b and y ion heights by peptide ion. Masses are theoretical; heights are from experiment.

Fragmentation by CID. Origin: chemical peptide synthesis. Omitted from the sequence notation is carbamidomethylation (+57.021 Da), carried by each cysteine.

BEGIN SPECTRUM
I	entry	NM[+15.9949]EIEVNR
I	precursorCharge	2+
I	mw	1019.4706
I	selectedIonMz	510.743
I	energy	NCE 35
> 175.119:6 (y1)
> 259.140:1 (y4^2)
> 262.086:47 (b2)
> 289.162:26 (y2)
> 388.230:31 (y3)
> 391.128:31 (b3)
> 453.721:20 (y7^2)
> 504.212:15 (b4)
> 517.273:37 (y4)
> 630.357:59 (y5)
> 633.255:11 (b5)
> 732.323:8 (b6)
> 759.400:100 (y6)
> 846.366:3 (b7)
> 906.435:1 (y7)
END SPECTRUM

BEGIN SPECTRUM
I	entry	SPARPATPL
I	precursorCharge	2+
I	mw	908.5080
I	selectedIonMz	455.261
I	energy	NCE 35
> 185.092:4 (b2)
> 229.155:100 (y2)
> 255.145:1 (b5^2)
> 256.129:3 (b3)
> 290.664:1 (b6^2)
> 330.202:8 (y3)
> 341.188:4 (b7^2)
> 363.219:1 (y7^2)
> 389.714:28 (b8^2)
> 401.239:1 (y4)
> 412.230:32 (b4)
> 498.292:14 (y5)
> 509.283:1 (b5)
> 580.320:11 (b6)
> 654.393:6 (y6)
> 681.368:75 (b7)
> 725.430:12 (y7)
> 778.421:1 (b8)
> 822.483:1 (y8)
END SPECTRUM

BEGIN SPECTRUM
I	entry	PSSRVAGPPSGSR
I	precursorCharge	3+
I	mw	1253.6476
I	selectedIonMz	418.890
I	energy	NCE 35
> 175.119:1 (y1)
> 185.092:5 (b2)
> 214.616:2 (b4^2)
> 252.132:4 (y5^2)
> 262.151:1 (y2)
> 264.150:3 (b5^2)
> 272.124:2 (b3)
> 299.669:9 (b6^2)
> 300.659:38 (y6^2)
> 319.172:9 (y3)
> 328.180:14 (b7^2)
> 329.169:3 (y7^2)
> 364.688:1 (y8^2)
> 376.706:29 (b8^2)
> 406.204:15 (y4)
> 414.222:1 (y9^2)
> 425.233:1 (b9^2)
> 428.225:1 (b4)
> 468.749:3 (b10^2)
> 492.273:2 (y10^2)
> 497.259:1 (b11^2)
> 503.257:100 (y5)
> 527.294:4 (b5)
> 535.789:62 (y11^2)
> 540.775:2 (b12^2)
> 579.305:84 (y12^2)
> 598.331:11 (b6)
> 600.310:6 (y6)
> 655.352:46 (b7)
> 657.331:10 (y7)
> 728.369:2 (y8)
> 752.405:1 (b8)
> 827.437:1 (y9)
> 983.538:1 (y10)
END SPECTRUM

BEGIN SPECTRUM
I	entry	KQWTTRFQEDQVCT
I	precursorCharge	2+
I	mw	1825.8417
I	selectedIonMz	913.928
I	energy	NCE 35
> 257.161:1 (b2)
> 280.096:7 (y2)
> 379.165:1 (y3)
> 443.240:5 (b3)
> 507.223:14 (y4)
> 544.288:3 (b4)
> 591.764:3 (y9^2)
> 603.307:2 (b9^2)
> 622.250:7 (y5)
> 642.288:4 (y10^2)
> 645.336:3 (b5)
> 660.820:13 (b10^2)
> 724.849:18 (b11^2)
> 751.293:5 (y6)
> 774.384:71 (b12^2)
> 801.437:10 (b6)
> 854.399:100 (b13^2)
> 879.351:24 (y7)
> 948.505:9 (b7)
> 1026.420:9 (y8)
> 1076.564:16 (b8)
> 1182.521:4 (y9)
> 1205.606:17 (b9)
> 1283.568:4 (y10)
> 1320.633:36 (b10)
> 1384.616:11 (y11)
> 1448.692:10 (b11)
> 1547.760:12 (b12)
> 1570.695:11 (y12)
> 1698.754:2 (y13)
END SPECTRUM